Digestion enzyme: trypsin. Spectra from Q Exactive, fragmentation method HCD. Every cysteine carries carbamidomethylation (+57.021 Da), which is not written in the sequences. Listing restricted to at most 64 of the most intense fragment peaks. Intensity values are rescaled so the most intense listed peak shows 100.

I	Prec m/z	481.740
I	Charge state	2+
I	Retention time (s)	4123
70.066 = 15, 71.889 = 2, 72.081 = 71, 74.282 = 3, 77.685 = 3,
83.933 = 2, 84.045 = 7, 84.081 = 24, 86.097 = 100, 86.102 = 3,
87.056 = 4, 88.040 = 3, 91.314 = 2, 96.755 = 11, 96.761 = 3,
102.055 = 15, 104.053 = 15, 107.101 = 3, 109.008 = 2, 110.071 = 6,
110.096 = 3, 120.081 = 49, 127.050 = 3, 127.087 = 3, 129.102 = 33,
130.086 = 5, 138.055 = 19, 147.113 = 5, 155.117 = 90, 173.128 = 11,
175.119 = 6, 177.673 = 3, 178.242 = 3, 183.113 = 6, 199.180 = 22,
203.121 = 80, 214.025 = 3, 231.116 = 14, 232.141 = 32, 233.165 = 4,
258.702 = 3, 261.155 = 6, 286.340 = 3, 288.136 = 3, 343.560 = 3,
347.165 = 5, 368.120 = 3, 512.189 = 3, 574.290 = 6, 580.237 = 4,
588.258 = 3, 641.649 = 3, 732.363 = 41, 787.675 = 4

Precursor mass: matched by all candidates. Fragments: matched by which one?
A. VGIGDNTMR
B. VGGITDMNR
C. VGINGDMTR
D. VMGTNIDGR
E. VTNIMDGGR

Choose D, VMGTNIDGR.

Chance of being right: 0.99
Interpreted peaks: 72.081 [immonium V] | 86.097 [immonium L/I] | 87.056 [immonium N] | 88.040 [immonium D] | 104.053 [immonium M] | 175.119 [y1] | 203.121 [a2] | 231.116 [b2] | 232.141 [y2] | 288.136 [b3] | 347.165 [y3] | 574.290 [y5] | 732.363 [y7]